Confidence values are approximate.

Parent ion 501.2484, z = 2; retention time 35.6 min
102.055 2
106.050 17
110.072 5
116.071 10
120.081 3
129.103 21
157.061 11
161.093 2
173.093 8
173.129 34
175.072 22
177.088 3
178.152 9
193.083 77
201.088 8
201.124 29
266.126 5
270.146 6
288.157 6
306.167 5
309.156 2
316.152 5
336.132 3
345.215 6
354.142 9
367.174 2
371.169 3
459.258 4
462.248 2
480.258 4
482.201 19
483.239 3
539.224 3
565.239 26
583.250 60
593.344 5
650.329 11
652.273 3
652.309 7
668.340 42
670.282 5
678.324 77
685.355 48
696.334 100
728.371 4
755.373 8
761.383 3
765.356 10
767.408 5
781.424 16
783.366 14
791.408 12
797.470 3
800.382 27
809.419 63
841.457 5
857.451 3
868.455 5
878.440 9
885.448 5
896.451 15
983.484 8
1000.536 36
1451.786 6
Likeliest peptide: SEHQTILSS, 0.99
PTMs: none; Chemical formula: C41H68N12O17; Calculated mass: 1000.4825 Da; Error: -0.3 ppm; Protein: E3 ubiquitin-protein ligase MARCHF7 (MARCHF7, Q9H992); Residues: 207-215; Organism: Homo sapiens; Order not fixed by the main ion series: S1-H3
Peak assignments: imm(E) 102.055, y1+ 106.050, imm(H) 110.072, LS-CO internal 173.129, y2-H2O+ 175.072, y2+ 193.083, LS internal 201.124, HQ internal 266.126, y3-H2O+ 288.157, y3+ 306.167, b3-H2O+ 336.132, b3+ 354.142, HQT internal 367.174, HQTI internal 480.258, b4+ 482.201, b5-H2O+ 565.239, b5+ 583.250, a6+ 668.340, b6-H2O+ 678.324, b6+ 696.334, y7-H2O+ 767.408, a7+ 781.424, b7-H2O+ 791.408, b7+ 809.419, a8+ 868.455, b8-H2O+ 878.440, b8+ 896.451

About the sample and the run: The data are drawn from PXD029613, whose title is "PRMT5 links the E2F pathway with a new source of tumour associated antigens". Taxonomy: Homo sapiens. Sample details: strain: HCT116; material: colon cancer cells. The peptides were measured without protease digestion. The instrument was Orbitrap Fusion Lumos.